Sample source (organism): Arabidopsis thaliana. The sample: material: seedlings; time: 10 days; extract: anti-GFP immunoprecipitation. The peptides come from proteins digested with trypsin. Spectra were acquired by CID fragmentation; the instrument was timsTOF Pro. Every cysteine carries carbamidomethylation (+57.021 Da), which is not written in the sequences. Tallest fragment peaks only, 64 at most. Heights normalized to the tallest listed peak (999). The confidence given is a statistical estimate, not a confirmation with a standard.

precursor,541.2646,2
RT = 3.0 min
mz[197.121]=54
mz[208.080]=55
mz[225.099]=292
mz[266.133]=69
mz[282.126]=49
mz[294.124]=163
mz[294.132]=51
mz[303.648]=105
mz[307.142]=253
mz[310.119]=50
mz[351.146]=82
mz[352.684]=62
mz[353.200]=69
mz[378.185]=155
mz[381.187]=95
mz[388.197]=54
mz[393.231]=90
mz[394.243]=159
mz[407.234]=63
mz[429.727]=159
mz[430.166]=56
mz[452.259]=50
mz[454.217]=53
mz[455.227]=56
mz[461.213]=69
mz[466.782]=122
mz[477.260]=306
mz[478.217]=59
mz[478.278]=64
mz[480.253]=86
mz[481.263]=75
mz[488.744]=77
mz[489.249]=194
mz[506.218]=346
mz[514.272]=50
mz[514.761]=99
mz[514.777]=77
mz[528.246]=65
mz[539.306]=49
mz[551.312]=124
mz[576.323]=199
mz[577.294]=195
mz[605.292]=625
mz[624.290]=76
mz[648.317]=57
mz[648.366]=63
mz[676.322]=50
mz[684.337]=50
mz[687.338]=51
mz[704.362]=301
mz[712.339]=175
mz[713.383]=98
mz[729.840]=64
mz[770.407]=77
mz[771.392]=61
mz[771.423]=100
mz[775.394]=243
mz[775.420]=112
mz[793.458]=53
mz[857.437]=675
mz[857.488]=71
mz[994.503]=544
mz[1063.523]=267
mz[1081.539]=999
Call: SHSGHVVACK
Reliability: 0.99
Chemical formula: C44H72N16O14S | Intensity explained: 65% | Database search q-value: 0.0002 | Measured neutral mass: 1080.515 Da | Stretches of unproven order: C9-K10
Peak annotations:
| m/z | ion |
|---|---|
| 225.10 | b2 |
| 294.12 | b3-H2O |
| 307.14 | y2 |
| 351.15 | b4-H2O |
| 352.68 | b7²⁺ |
| 378.19 | y3 |
| 388.20 | b8²⁺ |
| 393.23 | internal-GHVV |
| 477.26 | y4 |
| 478.22 | a5 |
| 488.74 | y9-H2O²⁺ |
| 489.25 | y9-NH3²⁺ |
| 506.22 | b5 |
| 576.32 | y5 |
| 577.29 | a6 |
| 605.29 | b6 |
| 704.36 | b7 |
| 713.38 | y6 |
| 770.41 | y7 |
| 775.39 | b8 |
| 857.44 | y8 |
| 994.50 | y9 |
| 1081.54 | p |